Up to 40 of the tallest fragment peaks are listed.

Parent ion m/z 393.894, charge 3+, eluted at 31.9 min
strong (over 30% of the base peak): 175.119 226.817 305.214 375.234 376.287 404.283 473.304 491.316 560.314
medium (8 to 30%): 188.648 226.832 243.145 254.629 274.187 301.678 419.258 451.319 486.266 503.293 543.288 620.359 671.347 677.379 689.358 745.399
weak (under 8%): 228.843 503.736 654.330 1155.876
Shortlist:
- (+304.21)-VSEGQTVR (prob. 99%)
PTMs: a TMTpro tag on the N-terminus
Molecular formula: C43[13C]7H87N13[15N]2O17
Monoisotopic mass: 1178.6580 Da
Intensity explained: 79%
Bond coverage: 7 of 7
Neutral mass: 1178.660 Da
Residues whose order the peaks leave open: none
Ions assigned: 175.119 = y1, 274.187 = y2, 375.234 = y3, 503.293 = y4, 560.314 = y5, 689.358 = y6, 404.283 = b1, 491.316 = b2, 620.359 = b3, 677.379 = b4, 486.266 = y4-NH3, 243.145 = y4-H2O++, 543.288 = y5-NH3, 671.347 = y6-H2O, 473.304 = b2-H2O, 376.287 = a1, 305.214 = whole tag

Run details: Proteins were digested with trypsin. Spectra from Orbitrap Fusion Lumos.